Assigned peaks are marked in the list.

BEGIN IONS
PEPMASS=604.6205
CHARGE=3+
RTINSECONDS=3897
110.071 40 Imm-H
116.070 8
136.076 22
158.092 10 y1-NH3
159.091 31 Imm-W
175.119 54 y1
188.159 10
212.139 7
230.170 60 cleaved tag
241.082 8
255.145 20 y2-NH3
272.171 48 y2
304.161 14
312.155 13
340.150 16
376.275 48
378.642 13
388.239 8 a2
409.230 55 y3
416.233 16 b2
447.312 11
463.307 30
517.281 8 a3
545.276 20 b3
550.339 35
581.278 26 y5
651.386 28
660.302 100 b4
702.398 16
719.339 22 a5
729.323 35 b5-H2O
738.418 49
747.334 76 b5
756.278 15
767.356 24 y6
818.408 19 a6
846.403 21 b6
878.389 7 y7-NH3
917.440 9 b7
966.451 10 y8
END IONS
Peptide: [TMT6plex]-GEEDSVAQWGDHPR 0.99
Modifications: a TMT 6/10/11-plex tag on the N-terminus | Molecular formula: C74[13C]4H115N22[15N]O27 | Mass error: -2.2 ppm | Share of listed intensity explained: 68% | From protein: Uncharacterized protein KIAA1671 (KIAA1671, Q9BY89) | Protein's organism: Homo sapiens | Order not shown by the fragments: G1-E2, G10-D11

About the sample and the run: The analysed material came from Homo sapiens. The sample: strain: KKU-100; material: biliary tract cancer cells; extract: whole proteome. Cleavage enzyme: trypsin. Recorded on Q Exactive.